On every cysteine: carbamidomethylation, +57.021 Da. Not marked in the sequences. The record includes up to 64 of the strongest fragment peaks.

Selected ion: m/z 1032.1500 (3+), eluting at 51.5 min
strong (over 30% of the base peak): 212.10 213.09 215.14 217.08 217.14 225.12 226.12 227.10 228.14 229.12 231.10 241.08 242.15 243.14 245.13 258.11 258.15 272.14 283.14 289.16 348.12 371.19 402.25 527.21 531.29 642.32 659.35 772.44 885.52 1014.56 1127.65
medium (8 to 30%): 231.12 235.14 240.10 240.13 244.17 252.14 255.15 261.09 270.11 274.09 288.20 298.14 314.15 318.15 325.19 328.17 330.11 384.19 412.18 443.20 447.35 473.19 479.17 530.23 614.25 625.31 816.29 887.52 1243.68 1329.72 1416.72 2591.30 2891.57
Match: VMSEMLTEMVPGQEDSSDLELLQELNR selected as M+1 80%; alternatively VMSEMLTEMVPGQ(deam)EDSSDLELLQELNR 10%
Either deamidation, or the instrument picked a heavier isotope.
Protein: TOM1-like protein 2 (TOM1L2, Q6ZVM7)
Location: 237-263
Taxon: Homo sapiens
Measured neutral mass: 3093.428 Da (M+1 peak)
Explained peaks for the first candidate: 231.12: b2; 272.14: y2-NH3; 283.14: internal PGQ; 289.16: y2; 318.15: b3; 328.17: internal MVP; 330.11: internal MSE-H2O; 348.12: internal MSE; 371.19: internal LQE; 402.25: y3; 412.18: internal PGQE; 479.17: internal MSEM; 527.21: internal PGQED; 531.29: y4; 642.32: y5-NH3; 659.35: y5; 772.44: y6; 885.52: y7; 1014.56: y8; 1127.65: y9; 1329.72: y11; 1416.72: y12

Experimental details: The sample analysed here came from Homo sapiens. The sample: material: urinary exosomes. Enzyme: trypsin. Tandem mass spectra were obtained by HCD.